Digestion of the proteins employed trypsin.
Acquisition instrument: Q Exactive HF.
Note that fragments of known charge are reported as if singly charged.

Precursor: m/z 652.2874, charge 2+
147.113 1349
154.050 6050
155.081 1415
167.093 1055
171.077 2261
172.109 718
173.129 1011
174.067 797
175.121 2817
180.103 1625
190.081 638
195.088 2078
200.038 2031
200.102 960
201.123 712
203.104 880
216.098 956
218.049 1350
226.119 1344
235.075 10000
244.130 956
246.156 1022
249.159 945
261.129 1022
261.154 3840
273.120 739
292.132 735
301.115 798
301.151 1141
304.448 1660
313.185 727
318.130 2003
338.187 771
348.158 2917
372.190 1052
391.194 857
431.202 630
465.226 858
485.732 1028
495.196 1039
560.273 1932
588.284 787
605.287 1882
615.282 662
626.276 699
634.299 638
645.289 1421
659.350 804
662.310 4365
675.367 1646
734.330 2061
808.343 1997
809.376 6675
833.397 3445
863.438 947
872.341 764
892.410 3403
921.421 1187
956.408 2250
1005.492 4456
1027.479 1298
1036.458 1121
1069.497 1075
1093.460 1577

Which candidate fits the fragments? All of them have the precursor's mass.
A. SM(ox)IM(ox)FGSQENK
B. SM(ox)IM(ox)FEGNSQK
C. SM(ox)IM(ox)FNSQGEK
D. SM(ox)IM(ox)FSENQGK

A. b and y ions that find a matching peak: 10 for A, 8 for B, 8 for C and 8 for D.

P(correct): 0.99
Annotation: y1+ at 147.113; y2+ at 261.154; y5+ at 605.287; y6+ at 662.310; y7+ at 809.376; y8+ at 956.408; y9+ at 1069.497; b2+ at 235.075; b3+ at 348.158; b4+ at 495.196; y2-NH3+ at 244.130; y3-H2O+ at 372.190; y6-NH3+ at 645.289; y8-CH4SO+ at 892.410; y9-CH4SO+ at 1005.492; b2-CH4SO+ at 171.077; b10-CH4SO+ at 1093.460; GSQ internal at 273.120